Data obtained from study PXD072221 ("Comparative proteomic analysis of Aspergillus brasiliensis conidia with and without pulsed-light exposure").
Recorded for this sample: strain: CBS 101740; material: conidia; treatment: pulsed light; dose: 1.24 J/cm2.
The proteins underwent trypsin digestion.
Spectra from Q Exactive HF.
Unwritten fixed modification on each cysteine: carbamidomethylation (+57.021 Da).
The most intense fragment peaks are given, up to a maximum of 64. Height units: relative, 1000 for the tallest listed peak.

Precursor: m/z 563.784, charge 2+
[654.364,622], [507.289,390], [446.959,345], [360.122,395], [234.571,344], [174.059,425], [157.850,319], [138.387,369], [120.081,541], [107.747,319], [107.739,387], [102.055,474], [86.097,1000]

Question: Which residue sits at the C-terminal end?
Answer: K, that is, lysine.

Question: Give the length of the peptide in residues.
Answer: It has 9 residues.

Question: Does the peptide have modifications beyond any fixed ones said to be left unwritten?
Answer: Modified: yes (acetylation on the N-terminus).

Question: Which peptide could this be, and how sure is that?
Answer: [Acetyl]-MEGLFFNVK
Conf.: 99%

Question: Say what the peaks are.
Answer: 86.097 (imm L/I); 102.055 (imm E); 120.081 (imm F); 174.059 (b1); 360.122 (b3); 507.289 (y4); 654.364 (y5)